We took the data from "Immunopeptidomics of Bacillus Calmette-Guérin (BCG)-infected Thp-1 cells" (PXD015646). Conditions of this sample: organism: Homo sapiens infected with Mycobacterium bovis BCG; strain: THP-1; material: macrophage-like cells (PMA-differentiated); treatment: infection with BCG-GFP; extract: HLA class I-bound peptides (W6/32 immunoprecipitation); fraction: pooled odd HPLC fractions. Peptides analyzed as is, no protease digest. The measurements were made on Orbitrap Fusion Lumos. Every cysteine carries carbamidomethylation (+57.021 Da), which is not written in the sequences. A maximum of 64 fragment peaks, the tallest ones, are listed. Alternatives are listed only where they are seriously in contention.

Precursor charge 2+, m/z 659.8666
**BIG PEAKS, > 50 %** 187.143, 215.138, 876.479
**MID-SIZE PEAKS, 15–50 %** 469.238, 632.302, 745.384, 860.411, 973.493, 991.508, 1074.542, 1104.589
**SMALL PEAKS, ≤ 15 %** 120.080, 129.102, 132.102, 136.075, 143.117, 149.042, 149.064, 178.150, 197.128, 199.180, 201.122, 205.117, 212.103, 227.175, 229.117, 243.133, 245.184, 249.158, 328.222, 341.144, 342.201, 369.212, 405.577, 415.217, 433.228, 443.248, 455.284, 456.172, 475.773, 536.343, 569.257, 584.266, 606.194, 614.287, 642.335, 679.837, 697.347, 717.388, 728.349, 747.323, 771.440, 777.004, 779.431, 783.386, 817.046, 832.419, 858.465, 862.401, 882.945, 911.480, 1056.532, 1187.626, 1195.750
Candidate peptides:
1. TLLDPNEKYLL [very strong]
PTMs: none
Calculated mass: 1317.7180 Da
Share of listed intensity explained: 78%
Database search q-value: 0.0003
Protein: NADH-cytochrome b5 reductase 1 (CYB5R1, Q9UHQ9)
Observed mass: 1317.719 Da
Residues the ladder does not order: T1-L2, N6-E7
Identified fragments:
- 132.102: y1
- 245.184: y2
- 536.343: y4
- 779.431: y6
- 876.479: y7
- 991.508: y8
- 1104.589: y9
- 215.138: b2
- 328.222: b3
- 443.248: b4
- 783.386: b7
- 911.480: b8
- 1074.542: b9
- 1187.626: b10
- 227.175: y2-H2O
- 858.465: y7-H2O
- 973.493: y8-H2O
- 197.128: b2-H2O
- 1056.532: b9-H2O
- 187.143: a2
- 201.122: internal-LD-CO
- 212.103: internal-PN
- 229.117: internal-LD
- 341.144: internal-PNE
- 342.201: internal-LLD
- 456.172: internal-DPNE
- 469.238: internal-PNEK
- 632.302: internal-PNEKY
- 745.384: internal-PNEKYL
- 136.075: imm. Y